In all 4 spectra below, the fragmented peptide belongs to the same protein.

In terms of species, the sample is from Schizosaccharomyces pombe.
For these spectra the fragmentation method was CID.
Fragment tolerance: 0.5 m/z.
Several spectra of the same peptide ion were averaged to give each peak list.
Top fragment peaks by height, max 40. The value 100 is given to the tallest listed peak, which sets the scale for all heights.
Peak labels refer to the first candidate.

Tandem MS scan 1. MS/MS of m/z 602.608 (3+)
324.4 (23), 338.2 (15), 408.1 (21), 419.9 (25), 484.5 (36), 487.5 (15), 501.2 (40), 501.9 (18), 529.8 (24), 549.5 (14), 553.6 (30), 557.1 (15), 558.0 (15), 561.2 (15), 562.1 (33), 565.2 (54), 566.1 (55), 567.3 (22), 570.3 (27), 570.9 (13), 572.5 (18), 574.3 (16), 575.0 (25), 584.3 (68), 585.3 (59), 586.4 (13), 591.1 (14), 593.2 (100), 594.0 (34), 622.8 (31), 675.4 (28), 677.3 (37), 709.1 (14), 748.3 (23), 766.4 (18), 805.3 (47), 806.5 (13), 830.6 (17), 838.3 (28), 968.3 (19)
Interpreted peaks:
562.1: y5
677.3: y6
748.3: y7
805.3: y8
968.3: y9
484.5: y9^2
566.1: y10^2
675.4: b6
338.2: b6^2
838.3: b7
419.9: b7^2
501.2: b8^2
529.8: b9^2
565.2: b10^2
622.8: b11^2
709.1: b13^2
766.4: b14^2
830.6: b15^2
Ranked matches: {"VHQNPVYYGADGDDQK": "near certain, 99%"}

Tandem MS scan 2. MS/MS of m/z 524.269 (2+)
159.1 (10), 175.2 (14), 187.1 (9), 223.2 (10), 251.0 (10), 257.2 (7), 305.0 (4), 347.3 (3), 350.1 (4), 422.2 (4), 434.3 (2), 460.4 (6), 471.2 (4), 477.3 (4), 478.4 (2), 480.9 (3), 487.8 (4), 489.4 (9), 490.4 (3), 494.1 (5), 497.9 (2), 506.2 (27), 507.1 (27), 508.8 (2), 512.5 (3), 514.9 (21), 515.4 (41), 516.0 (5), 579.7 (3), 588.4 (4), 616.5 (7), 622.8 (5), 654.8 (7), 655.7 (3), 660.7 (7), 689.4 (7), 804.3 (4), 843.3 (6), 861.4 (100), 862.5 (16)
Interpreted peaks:
347.3: y3
689.4: y6
861.4: y8
480.9: y9^2
187.1: b2
159.1: a2
515.4: p-H2O^2
862.5: y8 isotope
Ranked matches: {"SVGDTQLAEK": "near certain, 99%"}

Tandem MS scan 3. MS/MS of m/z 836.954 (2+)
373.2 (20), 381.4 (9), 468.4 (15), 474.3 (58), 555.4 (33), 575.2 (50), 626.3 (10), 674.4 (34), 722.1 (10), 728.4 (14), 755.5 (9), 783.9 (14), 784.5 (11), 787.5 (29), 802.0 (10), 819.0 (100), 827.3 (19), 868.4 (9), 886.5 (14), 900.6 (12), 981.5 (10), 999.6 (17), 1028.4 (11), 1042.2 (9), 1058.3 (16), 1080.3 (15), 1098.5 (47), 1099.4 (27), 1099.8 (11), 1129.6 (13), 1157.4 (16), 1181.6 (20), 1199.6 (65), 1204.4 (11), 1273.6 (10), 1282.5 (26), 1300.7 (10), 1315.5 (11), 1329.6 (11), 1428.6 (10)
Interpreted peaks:
373.2: y3
474.3: y4
575.2: y5
674.4: y6
787.5: y7
900.6: y8
1028.4: y9
1129.6: y10
1329.6: y12
722.1: y13^2
886.5: b8
999.6: b9
1098.5: b10
1199.6: b11
1300.7: b12
755.5: b7-H2O
868.4: b8-H2O
981.5: b9-H2O
1181.6: b11-H2O
1099.4: b10 isotope
Ranked matches: {"TEIAETQILVTTPEK": "near certain, 99%"}

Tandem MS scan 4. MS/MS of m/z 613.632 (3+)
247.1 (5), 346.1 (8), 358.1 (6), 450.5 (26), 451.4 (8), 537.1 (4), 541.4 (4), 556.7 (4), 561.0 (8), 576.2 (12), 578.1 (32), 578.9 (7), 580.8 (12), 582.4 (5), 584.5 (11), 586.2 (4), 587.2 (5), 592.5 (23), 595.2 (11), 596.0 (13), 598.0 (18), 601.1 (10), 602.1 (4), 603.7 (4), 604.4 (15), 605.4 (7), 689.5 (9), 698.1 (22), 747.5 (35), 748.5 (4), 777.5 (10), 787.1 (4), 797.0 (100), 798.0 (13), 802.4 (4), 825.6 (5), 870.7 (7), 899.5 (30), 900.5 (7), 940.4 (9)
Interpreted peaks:
576.2: y4
689.5: y5
802.4: y6
899.5: y7
450.5: y7^2
698.1: y11^2
747.5: y12^2
797.0: y13^2
870.7: y14^2
580.8: y14^3
247.1: b2
346.1: b3
777.5: b7
940.4: b8
587.2: b5-H2O
900.5: y7 isotope
Ranked matches: {"VM(+15.99)VVC(+57.02)DGYPLIYEHK": "near certain, 99%"}

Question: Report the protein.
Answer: RQC trigger complex helicase rqt2 (rqt2, O60072).